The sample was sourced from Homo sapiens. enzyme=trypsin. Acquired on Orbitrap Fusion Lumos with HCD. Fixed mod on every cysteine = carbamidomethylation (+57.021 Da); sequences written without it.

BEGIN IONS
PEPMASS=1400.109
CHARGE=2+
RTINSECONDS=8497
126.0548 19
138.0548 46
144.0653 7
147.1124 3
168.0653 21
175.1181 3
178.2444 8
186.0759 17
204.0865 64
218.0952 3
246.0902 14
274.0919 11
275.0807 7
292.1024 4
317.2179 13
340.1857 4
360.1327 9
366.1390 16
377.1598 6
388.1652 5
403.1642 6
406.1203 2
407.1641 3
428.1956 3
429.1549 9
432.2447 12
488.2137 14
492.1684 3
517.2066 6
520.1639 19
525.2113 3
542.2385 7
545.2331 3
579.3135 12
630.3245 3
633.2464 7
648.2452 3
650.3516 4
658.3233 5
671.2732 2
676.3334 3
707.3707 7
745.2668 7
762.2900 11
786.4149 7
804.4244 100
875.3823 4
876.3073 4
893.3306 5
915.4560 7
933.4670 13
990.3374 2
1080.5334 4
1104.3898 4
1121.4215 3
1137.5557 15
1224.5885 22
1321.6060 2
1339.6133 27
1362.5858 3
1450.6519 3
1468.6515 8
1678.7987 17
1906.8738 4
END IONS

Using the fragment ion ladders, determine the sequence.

With m/z 1400.109 and charge 2+, the precursor has a neutral mass of 2798.203 Da.

Beginning at water plus a proton (19.018), read the y ions from the C-terminus:
y1 147.1124: +128.0946 = K
y3 317.2179: +170.1055 = a gap that fits A + V, or G + L/I (order open)
y4 432.2447: +115.0268 = D
y5 579.3135: +147.0688 = F
y6 650.3516: +71.0381 = A
y7 707.3707: +57.0191 = G
y8 804.4244: +97.0537 = P
y9 933.4670: +129.0426 = E
y10 1080.5334: +147.0664 = F
y11 1137.5557: +57.0223 = G
y12 1224.5885: +87.0328 = S
y13 1339.6133: +115.0248 = possibly D
y14 1468.6515: +129.0382 = E
y16 1678.7987: +210.1472 = a gap that fits L/I + P (order open)
y? 1906.8738: +228.0751 = a gap that fits M + P, or N + N (order open)
Taking the last y ion from MH+ leaves 892.34 = an open gap

Start at 1.007 (a proton) and follow the b series from the N-terminus:
b2 246.0902: +245.0829 = a gap that fits M + N (order open)
b3 360.1327: +114.0425 = N
b4 520.1639: +160.0312 = C(+57.02)
b5 633.2464: +113.0825 = L/I
b6 762.2900: +129.0436 = E
b7 893.3306: +131.0406 = M
b? 1121.4215: +228.0909 = a gap that fits M + P, or N + N (order open)

These steps get as far as {245.0829}NCLEM{228.0909}{210.1472}E{115.0248}SGFEPGAFD{170.1055}K, leaving the gaps open. Leu and Ile weigh the same, so both are written L.

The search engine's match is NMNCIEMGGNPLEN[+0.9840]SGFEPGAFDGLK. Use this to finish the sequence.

Gap 245.0829 -> NM (245.083)
Gap 228.0909 -> GGN (228.086)
Gap 210.1472 -> PL (210.137)
Gap 115.0248 -> N[+0.9840] (115.027)
Gap 170.1055 -> GL (170.106)
Its calculated mass is 2798.199 Da, and the precursor gives 2798.203.

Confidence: 99%
What each peak is: y1 (147.1124); y3 (317.2179); y4 (432.2447); y5 (579.3135); y6 (650.3516); y7 (707.3707); y8 (804.4244); y9 (933.4670); y10 (1080.5334); y11 (1137.5557); y12 (1224.5885); y13 (1339.6133); y14 (1468.6515); y16 (1678.7987); y19 (1906.8738); b2 (246.0902); b3 (360.1327); b4 (520.1639); b5 (633.2464); b6 (762.2900); b7 (893.3306); b10 (1121.4215); y8-H2O (786.4149); y9-H2O (915.4560); y13-H2O (1321.6060); y14-H2O (1450.6519); b6-NH3 (745.2668); b7-NH3 (876.3073); b9-NH3 (990.3374); b10-NH3 (1104.3898); a2 (218.0952); a4 (492.1684); int. NC (275.0807); int. PLE (340.1857); int. NCI (388.1652); int. CIE (403.1642); int. MNC (406.1203); int. PGAFD (488.2137); int. NCIE (517.2066); int. PGAFDG (545.2331)